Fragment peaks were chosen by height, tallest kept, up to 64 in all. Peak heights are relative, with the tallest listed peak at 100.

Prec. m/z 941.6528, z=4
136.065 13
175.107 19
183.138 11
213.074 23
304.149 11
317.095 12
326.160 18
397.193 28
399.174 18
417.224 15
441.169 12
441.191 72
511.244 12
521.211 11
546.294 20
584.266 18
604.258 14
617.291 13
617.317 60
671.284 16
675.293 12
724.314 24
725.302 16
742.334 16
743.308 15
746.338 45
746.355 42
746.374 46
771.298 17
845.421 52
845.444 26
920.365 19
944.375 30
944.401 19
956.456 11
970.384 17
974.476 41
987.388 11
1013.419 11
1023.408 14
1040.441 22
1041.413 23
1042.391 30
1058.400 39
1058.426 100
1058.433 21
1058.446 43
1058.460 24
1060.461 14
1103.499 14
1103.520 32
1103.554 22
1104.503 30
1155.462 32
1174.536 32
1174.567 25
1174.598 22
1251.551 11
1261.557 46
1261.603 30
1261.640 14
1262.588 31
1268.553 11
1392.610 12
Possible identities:
1. APTAENSASDNPLADEPDLDYANMSAEEVEAEIER: fairly high, 90%
Formula: C155H239N41O66S
Calculated monoisotopic mass: 3762.6327 Da
Precursor mass error: -13.4 ppm
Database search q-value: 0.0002
Measured neutral mass: 3762.582 Da
Residues whose order the peaks leave open: A1-N6, S7-A8, S9-D10, P12-L13, A14-N23, E32-R35
Ions assigned: y4 (546.29), b6 (584.27), internal PDLDY (604.26), y5 (617.32), internal PDLDYA (675.29), b8-H2O (724.31), b8-NH3 (725.30), b8 (742.33), y6 (746.37), y7 (845.44), b10 (944.40), y8-H2O (956.46), y8 (974.48), b11-H2O (1040.44), b11-NH3 (1041.41), b11 (1058.43), y9 (1103.52), y10 (1174.57), b13-NH3 (1251.55), y11 (1261.60), b13 (1268.55), y12 (1392.61)

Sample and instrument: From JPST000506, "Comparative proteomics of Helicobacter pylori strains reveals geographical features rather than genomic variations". The sample: organism: Helicobacter pylori. Cleaved with trypsin.